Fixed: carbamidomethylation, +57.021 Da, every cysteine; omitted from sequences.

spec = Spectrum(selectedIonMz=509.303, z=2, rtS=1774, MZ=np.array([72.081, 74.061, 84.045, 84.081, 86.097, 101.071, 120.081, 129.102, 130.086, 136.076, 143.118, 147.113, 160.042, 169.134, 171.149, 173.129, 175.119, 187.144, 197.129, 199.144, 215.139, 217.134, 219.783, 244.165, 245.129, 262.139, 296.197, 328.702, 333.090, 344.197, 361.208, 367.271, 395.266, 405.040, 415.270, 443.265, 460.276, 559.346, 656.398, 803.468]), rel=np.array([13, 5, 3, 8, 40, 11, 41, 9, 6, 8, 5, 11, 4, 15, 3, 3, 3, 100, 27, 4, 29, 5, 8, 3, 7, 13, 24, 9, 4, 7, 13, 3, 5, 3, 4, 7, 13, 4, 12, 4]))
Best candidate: TLFPVVVDK
Assignment confidence: 99%
Other possibilities: none
Modified residues: none
Formula: C49H80N10O13
Monoisotopic mass: 1016.5906 Da
Explained intensity: 85%
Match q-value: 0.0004
Protein's organism: Plasmodium falciparum
Observed mass: 1016.591 Da
Residues the ladder does not order: T1-L2
Fragment assignments: 187.144 a_2; 120.081 imm F; 86.097 imm L/I; 215.139 b_2; 197.129 b_2-18; 296.197 int. PVV; 262.139 y_2; 460.276 y_4; 361.208 y_3; 72.081 imm V; 656.398 y_6; 147.113 y_1; 328.702 y_6^2; 129.102 y_1-18; 84.081 imm K-17; 344.197 b_3-18; 245.129 int. FP; 443.265 int. FPVV; 130.086 y_1-17; 74.061 a_1; 395.266 int. PVVV; 217.134 int. FP-28; 803.468 y_7; 559.346 y_5; 199.144 int. VV; 171.149 int. VV-28

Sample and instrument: organism=Plasmodium falciparum 3D7. Proteolysis was carried out with trypsin. Instrument: Q Exactive HF; fragmentation: HCD.